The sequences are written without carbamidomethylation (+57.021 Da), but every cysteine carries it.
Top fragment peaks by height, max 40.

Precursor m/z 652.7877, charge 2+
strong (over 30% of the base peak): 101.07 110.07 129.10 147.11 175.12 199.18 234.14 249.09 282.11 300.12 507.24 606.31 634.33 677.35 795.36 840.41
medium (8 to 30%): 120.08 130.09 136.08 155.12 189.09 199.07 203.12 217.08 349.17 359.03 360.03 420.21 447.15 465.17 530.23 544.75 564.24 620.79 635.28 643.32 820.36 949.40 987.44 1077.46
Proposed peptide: DTTM[+15.9949]YAVSADSK (confidence 99%)
Formula: C53H85N13O23S
Cleavages seen: 10 of 11
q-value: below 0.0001
Precursor neutral mass: 1303.561 Da
Residues the ladder does not order: D1-T2
Peak annotations: 840.41 = y8 | 129.10 = y1-H2O | 507.24 = y5 | 677.35 = y7 | 234.14 = y2 | 606.31 = y6 | 300.12 = b3-H2O | 147.11 = y1 | 249.09 = int. TM[+15.9949] | 136.08 = Imm-Y | 199.07 = b2-H2O | 620.79 = parent-CH4SO^2+ | 130.09 = y1-NH3 | 189.09 = a2 | 217.08 = b2 | 447.15 = b4-H2O | 987.44 = y9 | 349.17 = y3 | 420.21 = y4 | 544.75 = y10^2+ | 465.17 = b4

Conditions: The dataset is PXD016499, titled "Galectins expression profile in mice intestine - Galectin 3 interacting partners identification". The origin of the sample is Mus musculus. Conditions of this sample: strain: C57BL/6; material: jejunum enterocytes. Proteolysis: trypsin. Method used for fragmentation: HCD.